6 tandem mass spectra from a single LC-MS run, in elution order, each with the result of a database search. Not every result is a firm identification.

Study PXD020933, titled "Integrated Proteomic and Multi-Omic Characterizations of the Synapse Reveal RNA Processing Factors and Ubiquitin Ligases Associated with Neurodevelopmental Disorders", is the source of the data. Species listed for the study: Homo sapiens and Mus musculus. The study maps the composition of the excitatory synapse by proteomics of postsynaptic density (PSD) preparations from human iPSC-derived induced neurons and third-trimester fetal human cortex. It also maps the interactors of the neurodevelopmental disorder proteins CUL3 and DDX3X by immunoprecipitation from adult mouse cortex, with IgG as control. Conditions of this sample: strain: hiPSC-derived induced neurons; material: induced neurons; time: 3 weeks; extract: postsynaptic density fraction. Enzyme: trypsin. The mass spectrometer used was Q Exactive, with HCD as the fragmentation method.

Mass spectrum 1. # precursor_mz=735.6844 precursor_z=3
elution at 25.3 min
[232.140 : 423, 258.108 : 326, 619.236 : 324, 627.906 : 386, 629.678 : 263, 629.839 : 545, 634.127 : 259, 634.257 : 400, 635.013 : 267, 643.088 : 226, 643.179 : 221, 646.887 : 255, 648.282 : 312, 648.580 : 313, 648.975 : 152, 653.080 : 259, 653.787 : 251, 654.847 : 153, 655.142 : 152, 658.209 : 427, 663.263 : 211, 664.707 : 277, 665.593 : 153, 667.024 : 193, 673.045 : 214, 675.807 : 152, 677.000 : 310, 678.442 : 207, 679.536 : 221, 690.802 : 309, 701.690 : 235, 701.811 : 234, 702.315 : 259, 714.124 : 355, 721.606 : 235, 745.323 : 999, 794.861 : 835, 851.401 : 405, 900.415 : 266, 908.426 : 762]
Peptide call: TSSINLVSSNAQHTC(cam)KEDGR at M+1, 0.90
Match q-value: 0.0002
Species: Homo sapiens
Peaks accounted for:
mz,ion
745.323,y13++
794.861,y14++
908.426,y16++
232.140,y2
851.401,y15++
258.108,b3-H2O
702.315,y12++ 13C
701.811,y12++

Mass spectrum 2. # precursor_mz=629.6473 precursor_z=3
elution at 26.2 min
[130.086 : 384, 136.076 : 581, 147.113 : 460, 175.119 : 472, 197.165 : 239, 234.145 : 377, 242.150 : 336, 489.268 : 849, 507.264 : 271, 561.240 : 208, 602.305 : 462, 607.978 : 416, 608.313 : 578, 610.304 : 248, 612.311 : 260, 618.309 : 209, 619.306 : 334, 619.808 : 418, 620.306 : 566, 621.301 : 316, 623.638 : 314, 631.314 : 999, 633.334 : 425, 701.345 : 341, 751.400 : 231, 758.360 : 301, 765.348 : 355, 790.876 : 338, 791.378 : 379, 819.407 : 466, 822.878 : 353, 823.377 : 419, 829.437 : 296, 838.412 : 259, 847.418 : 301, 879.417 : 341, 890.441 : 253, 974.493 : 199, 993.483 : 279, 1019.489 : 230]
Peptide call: KLEYDSGSLKM(ox)EPGTSK at M+1, 0.99
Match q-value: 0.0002
Peaks accounted for:
mz,ion
631.314,b5-H2O
489.268,y5
136.076,imm(Y)
608.313,precursor-CH4SO+++ 13C
620.306,y12++ 13C2
147.113,y1
823.377,y15++ 13C
619.808,y12++ 13C
607.978,precursor-CH4SO+++
130.086,y1-NH3
791.378,y15-CH4SO++ 13C
234.145,y2
765.348,y7
822.878,y15++
879.417,y16++
701.345,y7-CH4SO
790.876,y15-CH4SO++
619.306,y12++
623.638,precursor-NH3+++
847.418,y16-CH4SO++
758.360,y14++
829.437,y8-CH4SO
993.483,b9
610.304,y12-H2O++
618.309,y6

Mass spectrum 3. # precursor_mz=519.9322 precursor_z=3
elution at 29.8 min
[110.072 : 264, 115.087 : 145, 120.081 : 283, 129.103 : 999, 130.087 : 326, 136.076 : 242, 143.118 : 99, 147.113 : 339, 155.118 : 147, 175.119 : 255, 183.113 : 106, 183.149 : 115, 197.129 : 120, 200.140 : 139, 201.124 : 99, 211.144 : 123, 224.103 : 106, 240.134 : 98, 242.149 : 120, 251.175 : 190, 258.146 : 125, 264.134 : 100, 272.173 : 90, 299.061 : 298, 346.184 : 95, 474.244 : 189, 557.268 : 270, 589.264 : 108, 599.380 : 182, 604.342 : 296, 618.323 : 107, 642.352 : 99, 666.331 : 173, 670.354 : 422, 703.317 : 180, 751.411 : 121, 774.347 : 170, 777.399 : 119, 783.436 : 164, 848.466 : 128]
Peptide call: HQ(deam)ALQAEIAGHEPR, 0.20; else HQALQ(deam)AEIAGHEPR, 0.10; else KAFGNEWKQAGGHK, 0.10
Peaks accounted for, assuming the first:
mz,ion
110.072,imm(H)
175.119,y1
474.244,y13+++
666.331,y6
272.173,y2

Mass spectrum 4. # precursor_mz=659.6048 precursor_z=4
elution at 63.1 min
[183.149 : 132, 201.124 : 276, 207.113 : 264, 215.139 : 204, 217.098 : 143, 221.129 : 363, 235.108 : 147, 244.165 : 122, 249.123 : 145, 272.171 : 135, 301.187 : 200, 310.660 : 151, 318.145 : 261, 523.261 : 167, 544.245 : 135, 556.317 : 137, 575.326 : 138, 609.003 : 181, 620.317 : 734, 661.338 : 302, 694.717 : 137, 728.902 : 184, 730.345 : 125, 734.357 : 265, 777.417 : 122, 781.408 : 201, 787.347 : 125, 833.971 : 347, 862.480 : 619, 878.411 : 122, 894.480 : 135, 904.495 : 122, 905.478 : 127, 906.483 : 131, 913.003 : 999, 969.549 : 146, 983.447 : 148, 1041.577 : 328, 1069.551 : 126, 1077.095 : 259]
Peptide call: FSTFAGSITGPLYTH(cam)RPPITISSK, 0.30
Peaks accounted for:
mz,ion
913.003,y16++
862.480,y15++
221.129,internal-TF-CO
833.971,y14++
1041.577,y19++
201.124,internal-SI
207.113,a2
318.145,b3-H2O
1077.095,y20++
215.139,internal-IT
728.902,y12++
609.003,y16+++
235.108,b2
969.549,y17++
249.123,internal-TF
217.098,b2-H2O
575.326,y15+++
556.317,y14+++
694.717,y19+++
904.495,y16-NH3++

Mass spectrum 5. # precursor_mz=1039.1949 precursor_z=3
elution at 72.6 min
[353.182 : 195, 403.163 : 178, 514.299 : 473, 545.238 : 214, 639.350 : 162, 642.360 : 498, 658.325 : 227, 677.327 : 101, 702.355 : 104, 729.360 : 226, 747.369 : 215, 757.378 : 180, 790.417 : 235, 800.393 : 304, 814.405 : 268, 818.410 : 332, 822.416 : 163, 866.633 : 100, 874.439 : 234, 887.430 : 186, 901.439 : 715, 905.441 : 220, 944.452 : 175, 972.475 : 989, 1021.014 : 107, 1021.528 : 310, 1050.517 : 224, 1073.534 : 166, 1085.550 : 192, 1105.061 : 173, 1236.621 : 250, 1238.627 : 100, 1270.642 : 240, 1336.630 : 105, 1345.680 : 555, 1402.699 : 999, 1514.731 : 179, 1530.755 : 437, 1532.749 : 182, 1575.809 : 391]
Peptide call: TM(ox)ATAALAASPAPVSNLQGPYLASGDQPLER at M+2, 0.99
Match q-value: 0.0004
Species: Homo sapiens
Peaks accounted for:
mz,ion
1402.699,y13
972.475,y9
901.439,y8
1345.680,y12
642.360,y5
514.299,y4
1530.755,y14
818.410,b9
800.393,b9-H2O
814.405,y7
790.417,a9
658.325,b7-H2O
729.360,b8-H2O
905.441,b10
747.369,b8
545.238,b6-H2O
353.182,internal-SPAP
1085.550,y10
887.430,b10-H2O
757.378,y6
403.163,b4-H2O
1105.061,y21++
1073.534,b12
822.416,y15++
639.350,internal-PVSNLQ
1021.014,y19++

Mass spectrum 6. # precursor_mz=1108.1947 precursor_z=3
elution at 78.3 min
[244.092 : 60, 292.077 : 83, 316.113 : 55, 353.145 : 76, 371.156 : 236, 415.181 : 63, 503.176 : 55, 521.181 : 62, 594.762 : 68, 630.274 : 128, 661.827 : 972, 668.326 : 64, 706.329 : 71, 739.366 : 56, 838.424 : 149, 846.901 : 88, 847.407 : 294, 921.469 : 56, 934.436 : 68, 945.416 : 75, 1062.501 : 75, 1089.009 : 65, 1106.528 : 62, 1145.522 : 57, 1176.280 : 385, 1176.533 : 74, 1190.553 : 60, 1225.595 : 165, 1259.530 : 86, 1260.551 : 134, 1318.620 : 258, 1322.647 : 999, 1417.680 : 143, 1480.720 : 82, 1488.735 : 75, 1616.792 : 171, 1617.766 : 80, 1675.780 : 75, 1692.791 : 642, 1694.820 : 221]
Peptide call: MC(cam)TQPDLVNEAVTGLPDGTPPSSEYETLTAK at M+1, 0.90
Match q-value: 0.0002
Species: Homo sapiens
Peaks accounted for:
mz,ion
1322.647,y12
661.827,y12++
1692.791,y16
847.407,y16++ 13C
371.156,internal-PDGT
1225.595,y11
846.901,y16++
1259.530,b11
292.077,b2
1480.720,y14
1675.780,y16-NH3
945.416,b8
668.326,internal-PDLVNE
521.181,b4
244.092,internal-NE
503.176,b4-H2O